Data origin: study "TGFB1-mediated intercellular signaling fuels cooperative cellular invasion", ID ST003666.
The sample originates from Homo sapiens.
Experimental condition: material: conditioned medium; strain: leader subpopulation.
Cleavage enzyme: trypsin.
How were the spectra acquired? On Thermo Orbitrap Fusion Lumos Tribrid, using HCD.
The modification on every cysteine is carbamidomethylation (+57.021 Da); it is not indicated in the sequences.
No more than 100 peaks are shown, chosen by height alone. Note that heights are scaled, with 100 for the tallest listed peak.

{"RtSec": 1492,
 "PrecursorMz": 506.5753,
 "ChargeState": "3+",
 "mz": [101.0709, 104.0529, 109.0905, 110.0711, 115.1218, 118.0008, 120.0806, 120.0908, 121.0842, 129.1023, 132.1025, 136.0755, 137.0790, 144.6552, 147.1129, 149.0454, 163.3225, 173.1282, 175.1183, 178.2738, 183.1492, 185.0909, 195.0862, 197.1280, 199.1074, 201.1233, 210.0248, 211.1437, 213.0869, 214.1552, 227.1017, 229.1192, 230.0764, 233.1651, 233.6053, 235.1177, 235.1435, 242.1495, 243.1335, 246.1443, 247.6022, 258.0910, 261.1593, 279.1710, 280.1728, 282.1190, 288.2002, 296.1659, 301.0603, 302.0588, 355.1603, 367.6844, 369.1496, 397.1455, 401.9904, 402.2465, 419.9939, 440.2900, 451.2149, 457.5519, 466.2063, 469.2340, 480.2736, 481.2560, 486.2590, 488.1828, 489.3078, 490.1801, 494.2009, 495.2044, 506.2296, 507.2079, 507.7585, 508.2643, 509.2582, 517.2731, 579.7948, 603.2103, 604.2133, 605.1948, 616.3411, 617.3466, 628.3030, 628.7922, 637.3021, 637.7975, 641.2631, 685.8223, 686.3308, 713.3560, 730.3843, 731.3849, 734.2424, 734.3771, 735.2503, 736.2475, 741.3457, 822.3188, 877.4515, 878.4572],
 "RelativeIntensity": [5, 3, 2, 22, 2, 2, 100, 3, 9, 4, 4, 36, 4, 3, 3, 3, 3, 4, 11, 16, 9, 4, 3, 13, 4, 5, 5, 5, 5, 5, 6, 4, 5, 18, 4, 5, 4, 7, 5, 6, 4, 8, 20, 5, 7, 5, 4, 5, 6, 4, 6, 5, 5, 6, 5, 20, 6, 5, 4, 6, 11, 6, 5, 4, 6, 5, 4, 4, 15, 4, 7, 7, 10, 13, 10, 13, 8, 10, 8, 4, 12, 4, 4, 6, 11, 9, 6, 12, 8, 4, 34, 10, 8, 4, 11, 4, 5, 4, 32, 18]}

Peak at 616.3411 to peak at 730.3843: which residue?
The peaks are 114.0432 apart, matching asparagine (N) with residue mass 114.0429.

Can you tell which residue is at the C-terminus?
Arginine [R].

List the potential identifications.
#1 FPDSGHFNVDNIR, 0.99

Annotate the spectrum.
ion	m/z
y_1	175.1183
y_2	288.2002
y_3	402.2465
y_4	517.2731
y_5	616.3411
y_6	730.3843
y_7	877.4515
y_10++	579.7948
y_11++	637.3021
y_12++	685.8223
y_12+++	457.5519
b_6	641.2631
y_6-NH3	713.3560
y_11-H2O++	628.3030
y_11-NH3++	628.7922
internal SGH	282.1190
internal DSGH	397.1455
internal PDSGH	494.2009
imm H	110.0711
imm F	120.0806
imm F 13C	121.0842
internal PDSGH 13C	495.2044
y_5 13C	617.3466
y_6 13C	731.3849
y_7 13C	878.4572